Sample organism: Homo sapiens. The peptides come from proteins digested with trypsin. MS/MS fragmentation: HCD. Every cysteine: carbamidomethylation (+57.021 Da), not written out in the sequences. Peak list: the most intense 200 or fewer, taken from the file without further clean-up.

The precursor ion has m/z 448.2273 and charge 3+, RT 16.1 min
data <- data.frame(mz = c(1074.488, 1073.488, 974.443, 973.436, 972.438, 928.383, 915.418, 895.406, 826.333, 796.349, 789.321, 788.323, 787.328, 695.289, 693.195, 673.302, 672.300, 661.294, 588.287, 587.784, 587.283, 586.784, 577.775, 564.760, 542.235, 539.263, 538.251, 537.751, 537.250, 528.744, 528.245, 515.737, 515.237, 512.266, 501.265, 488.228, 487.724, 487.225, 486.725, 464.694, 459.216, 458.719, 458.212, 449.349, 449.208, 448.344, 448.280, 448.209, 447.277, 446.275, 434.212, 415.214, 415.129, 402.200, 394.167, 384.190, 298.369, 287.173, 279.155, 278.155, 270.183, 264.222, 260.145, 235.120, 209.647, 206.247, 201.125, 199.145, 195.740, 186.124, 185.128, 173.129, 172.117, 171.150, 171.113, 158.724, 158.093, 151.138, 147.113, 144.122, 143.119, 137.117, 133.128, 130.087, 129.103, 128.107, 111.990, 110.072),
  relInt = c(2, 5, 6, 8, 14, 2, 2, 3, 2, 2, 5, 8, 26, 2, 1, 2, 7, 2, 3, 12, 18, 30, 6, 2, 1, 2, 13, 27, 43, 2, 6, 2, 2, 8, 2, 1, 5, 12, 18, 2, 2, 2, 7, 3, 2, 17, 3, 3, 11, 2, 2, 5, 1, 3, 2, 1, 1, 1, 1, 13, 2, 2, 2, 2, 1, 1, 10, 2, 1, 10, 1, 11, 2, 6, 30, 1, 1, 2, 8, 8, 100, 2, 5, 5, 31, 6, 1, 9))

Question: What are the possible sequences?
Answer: AVVTGKDCPHMK (0.99)

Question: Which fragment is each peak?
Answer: 147.11 y1+, 278.16 y2+, 415.21 y3+, 512.27 y4+, 672.30 y5+, 787.33 y6+, 394.17 y6++, 915.42 y7+, 458.21 y7++, 972.44 y8+, 486.73 y8++, 1073.49 y9+, 537.25 y9++, 586.78 y10++, 171.11 b2+, 270.18 b3+, 129.10 y1-H2O+, 130.09 y1-NH3+, 260.15 y2-H2O+, 528.25 y9-H2O++, 577.78 y10-H2O++, 143.12 a2+, 171.15 int VV-CO, 173.13 int VT-CO, 186.12 int GK, 199.15 int VV, 201.13 int VT, 235.12 int PH, 287.17 int TGK, 402.20 int TGKD, 110.07 immonium H, 144.12 a2+ 13C, 172.12 b2+ 13C, 279.16 y2+ 13C, 487.23 y8++ 13C, 487.72 y8++ 13C2, 488.23 y8++ 13C3, 528.74 y9-H2O++ 13C, 537.75 y9++ 13C, 538.25 y9++ 13C2, 587.28 y10++ 13C, 587.78 y10++ 13C2, 588.29 y10++ 13C3, 673.30 y5+ 13C, 973.44 y8+ 13C, 974.44 y8+ 13C2, 1074.49 y9+ 13C